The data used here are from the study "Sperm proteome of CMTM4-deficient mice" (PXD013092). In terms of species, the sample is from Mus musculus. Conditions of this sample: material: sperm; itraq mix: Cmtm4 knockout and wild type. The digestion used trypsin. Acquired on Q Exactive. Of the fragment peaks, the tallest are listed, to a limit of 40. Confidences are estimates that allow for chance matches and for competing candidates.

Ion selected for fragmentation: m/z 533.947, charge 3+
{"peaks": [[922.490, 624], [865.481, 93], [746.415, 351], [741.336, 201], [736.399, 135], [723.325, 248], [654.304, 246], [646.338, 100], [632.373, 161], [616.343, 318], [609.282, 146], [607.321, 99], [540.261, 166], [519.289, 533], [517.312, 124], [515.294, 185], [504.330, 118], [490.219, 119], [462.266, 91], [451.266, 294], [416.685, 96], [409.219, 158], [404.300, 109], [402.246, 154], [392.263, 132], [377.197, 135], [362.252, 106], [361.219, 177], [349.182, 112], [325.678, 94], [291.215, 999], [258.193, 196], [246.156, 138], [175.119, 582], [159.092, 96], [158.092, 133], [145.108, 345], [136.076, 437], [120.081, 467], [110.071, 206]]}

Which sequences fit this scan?
[iTRAQ4plex]-TMYNSLNLGLSSR [high]

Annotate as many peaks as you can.
| m/z | ion |
|---|---|
| 175.12 | y_1 |
| 349.18 | y_3 |
| 462.27 | y_4 |
| 519.29 | y_5 |
| 632.37 | y_6 |
| 746.42 | y_7 |
| 246.16 | b_1 |
| 377.20 | b_2 |
| 540.26 | b_3 |
| 654.30 | b_4 |
| 741.34 | b_5 |
| 158.09 | y_1-17 |
| 723.33 | b_5-18 |
| 136.08 | imm(Y) |
| 145.11 | tag ion |

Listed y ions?
y1, y3, y4, y5, y6 and y7.